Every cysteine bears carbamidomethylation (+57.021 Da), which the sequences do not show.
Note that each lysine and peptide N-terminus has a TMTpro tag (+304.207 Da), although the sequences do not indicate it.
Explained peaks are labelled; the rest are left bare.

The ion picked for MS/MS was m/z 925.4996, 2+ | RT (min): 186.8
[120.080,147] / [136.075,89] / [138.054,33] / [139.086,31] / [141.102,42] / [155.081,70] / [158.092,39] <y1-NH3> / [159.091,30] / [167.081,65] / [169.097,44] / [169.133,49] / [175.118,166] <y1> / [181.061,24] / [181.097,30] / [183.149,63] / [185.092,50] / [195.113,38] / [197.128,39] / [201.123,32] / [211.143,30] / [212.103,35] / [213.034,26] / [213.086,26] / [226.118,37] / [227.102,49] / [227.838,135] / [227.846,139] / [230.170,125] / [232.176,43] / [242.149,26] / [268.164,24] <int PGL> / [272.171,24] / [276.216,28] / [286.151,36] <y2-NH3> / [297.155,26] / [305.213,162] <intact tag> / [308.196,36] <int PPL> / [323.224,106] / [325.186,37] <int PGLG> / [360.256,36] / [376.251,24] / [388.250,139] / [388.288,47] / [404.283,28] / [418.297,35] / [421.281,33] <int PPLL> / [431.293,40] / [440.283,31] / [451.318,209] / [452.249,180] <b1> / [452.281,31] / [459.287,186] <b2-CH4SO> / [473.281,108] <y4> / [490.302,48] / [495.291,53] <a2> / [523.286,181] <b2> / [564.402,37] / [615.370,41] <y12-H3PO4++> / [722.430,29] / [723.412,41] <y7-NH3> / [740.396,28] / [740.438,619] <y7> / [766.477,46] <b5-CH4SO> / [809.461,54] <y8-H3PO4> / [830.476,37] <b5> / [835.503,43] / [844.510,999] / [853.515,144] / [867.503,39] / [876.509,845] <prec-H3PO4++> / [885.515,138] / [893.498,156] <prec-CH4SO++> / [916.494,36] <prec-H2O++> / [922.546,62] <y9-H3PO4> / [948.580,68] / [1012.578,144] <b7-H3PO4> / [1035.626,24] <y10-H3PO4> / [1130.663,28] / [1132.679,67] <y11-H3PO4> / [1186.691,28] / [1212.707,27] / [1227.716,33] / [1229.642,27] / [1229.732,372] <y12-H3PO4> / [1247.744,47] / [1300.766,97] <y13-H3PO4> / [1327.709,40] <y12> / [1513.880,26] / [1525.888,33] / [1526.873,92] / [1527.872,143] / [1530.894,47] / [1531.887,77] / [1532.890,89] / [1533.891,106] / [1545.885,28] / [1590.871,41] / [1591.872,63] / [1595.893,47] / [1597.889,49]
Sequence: M(+15.99)APPLLS(+79.97)PGLGLQR
Confidence: firm, 99%
Other contenders: n/a
Modifications: oxidation on M1 and phosphorylation on S7
Error: -0.6 ppm
Explained intensity: 44%
Bond coverage: 6 of 13
From protein: PR domain zinc finger protein 14 (PRDM14, Q9GZV8)
Residues whose order the peaks leave open: P3-L5, L6-S7, P8-L10, G11-Q13

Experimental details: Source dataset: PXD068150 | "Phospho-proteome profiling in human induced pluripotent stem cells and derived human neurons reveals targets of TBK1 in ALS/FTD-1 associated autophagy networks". Sampled organism(s): Homo sapiens. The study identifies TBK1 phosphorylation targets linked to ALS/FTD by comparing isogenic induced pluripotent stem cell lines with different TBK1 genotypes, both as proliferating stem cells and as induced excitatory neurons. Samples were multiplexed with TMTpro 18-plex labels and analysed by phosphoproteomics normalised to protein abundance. Experimental condition: method: TMTpro 18-plex, Orbitrap HCD MS2. Enzyme: trypsin. The fragmentation method was HCD.